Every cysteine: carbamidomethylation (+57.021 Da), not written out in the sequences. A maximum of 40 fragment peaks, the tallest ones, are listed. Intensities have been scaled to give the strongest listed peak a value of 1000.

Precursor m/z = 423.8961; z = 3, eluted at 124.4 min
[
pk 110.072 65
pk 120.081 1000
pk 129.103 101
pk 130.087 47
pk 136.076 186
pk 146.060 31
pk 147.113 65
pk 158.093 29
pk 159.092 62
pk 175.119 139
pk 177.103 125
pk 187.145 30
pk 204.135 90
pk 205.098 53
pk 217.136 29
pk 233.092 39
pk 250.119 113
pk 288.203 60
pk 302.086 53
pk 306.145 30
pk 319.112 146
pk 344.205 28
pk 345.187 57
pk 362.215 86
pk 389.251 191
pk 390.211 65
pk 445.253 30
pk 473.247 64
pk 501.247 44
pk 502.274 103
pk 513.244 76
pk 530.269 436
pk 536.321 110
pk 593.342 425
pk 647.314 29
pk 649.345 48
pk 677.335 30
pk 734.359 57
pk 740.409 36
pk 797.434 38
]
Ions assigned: {"immonium F": 120.081, "y1-NH3+": 158.093, "y1+": 175.119, "int GF-CO": 177.103, "int GF": 205.098, "y2+": 288.203, "int GFT": 306.145, "b3+": 345.187, "y3+": 389.251, "y7-H2O++": 390.211, "a4+": 445.253, "b4+": 473.247, "a5+": 502.274, "b5-NH3+": 513.244, "b5+": 530.269, "y4+": 536.321, "y5+": 593.342, "a6+": 649.345, "b6+": 677.335, "b7+": 734.359, "y6+": 740.409, "y7+": 797.434}
Proposed peptide: RTSQGFGFTLR (99%)
Elemental formula: C56H88N18O16; Intensity explained: 72%; Cleavages seen: 8 of 10; Source protein: Rho GTPase-activating protein 21 (ARHGAP21, Q5T5U3); Species: Homo sapiens; Precursor neutral mass: 1268.666 Da

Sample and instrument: The sample analysed here came from Homo sapiens. Sample details: strain: HEK293T; material: cells; method: Q Exactive, data-dependent MS/MS. The proteins underwent trypsin digestion. Fragmentation = HCD.